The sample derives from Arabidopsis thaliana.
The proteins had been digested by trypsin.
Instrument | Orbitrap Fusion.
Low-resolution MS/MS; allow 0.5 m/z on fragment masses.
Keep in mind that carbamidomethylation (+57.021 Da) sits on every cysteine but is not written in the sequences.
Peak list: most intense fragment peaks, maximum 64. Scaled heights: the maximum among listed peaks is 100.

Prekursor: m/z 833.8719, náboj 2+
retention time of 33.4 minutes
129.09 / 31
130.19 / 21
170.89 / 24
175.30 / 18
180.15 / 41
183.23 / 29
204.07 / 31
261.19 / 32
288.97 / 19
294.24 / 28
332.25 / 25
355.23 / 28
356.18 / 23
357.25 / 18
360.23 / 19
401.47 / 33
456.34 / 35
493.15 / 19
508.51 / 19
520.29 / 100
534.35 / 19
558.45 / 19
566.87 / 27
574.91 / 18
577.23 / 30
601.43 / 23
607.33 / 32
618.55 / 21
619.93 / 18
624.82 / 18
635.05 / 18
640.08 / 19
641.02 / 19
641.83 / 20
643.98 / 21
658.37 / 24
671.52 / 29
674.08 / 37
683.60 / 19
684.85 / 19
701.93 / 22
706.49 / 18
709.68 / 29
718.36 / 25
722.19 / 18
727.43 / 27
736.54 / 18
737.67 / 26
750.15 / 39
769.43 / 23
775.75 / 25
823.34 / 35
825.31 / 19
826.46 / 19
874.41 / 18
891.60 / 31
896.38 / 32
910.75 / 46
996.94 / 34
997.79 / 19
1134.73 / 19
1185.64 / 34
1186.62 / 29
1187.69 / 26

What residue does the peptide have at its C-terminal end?
K, that is, lysine.

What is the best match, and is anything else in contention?
IM(+15.99)ASDYFTTTPEM(+15.99)K 0.99

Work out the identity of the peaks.
129.09 y1-H2O | 261.19 b2 | 294.24 y2 | 332.25 b3 | 520.29 y4 | 534.35 b5 | 624.82 y10 2+ | 722.19 y6 | 823.34 y7 | 826.46 b7-H2O